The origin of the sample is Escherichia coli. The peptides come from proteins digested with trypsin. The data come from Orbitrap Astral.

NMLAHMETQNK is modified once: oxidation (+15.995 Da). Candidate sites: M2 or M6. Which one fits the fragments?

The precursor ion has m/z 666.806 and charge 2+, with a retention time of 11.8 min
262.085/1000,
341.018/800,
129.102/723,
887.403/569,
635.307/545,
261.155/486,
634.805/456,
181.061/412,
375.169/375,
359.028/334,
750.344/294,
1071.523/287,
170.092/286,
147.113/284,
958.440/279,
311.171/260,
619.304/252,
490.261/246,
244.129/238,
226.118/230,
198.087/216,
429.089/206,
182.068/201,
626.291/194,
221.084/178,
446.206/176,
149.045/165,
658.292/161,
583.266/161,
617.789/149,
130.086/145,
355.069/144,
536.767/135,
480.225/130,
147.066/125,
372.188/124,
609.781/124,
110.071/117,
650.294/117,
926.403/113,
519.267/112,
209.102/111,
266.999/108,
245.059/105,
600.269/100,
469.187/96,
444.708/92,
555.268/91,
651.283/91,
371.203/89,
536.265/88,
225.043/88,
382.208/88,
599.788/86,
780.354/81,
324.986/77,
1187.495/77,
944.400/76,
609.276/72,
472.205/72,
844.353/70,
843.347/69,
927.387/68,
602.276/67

With the modification at M2, the peptide reads NM[Oxidation]LAHMETQNK. Agreement with b2+ at 262.085, b3+ at 375.169 and y7+ at 887.403 is found for M2 but not for M6.

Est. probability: 99%
Peaks accounted for: {"b2+": 262.09, "y1-H2O+": 129.10, "y7+": 887.40, "precursor-CH4SO++ M+1": 635.31, "y2+": 261.16, "precursor-CH4SO++": 634.81, "b3+": 375.17, "y6+": 750.34, "y9+": 1071.52, "y1+": 147.11, "y8+": 958.44, "b3-CH4SO+": 311.17, "y5+": 619.30, "y4+": 490.26, "y2-NH3+": 244.13, "b2-CH4SO+": 198.09, "b4+": 446.21, "precursor-NH3++": 658.29, "b5+": 583.27, "y1-NH3+": 130.09, "y3-NH3+": 372.19, "y10++": 609.78, "immonium H": 110.07, "b5-CH4SO+": 519.27, "internal AH": 209.10, "b2-NH3+": 245.06, "internal AHME": 469.19, "a5+": 555.27, "y3-H2O+": 371.20, "y9++": 536.27, "b4-CH4SO+": 382.21, "b8+": 944.40, "b7+ M+1": 844.35, "b7+": 843.35, "y5-NH3+": 602.28}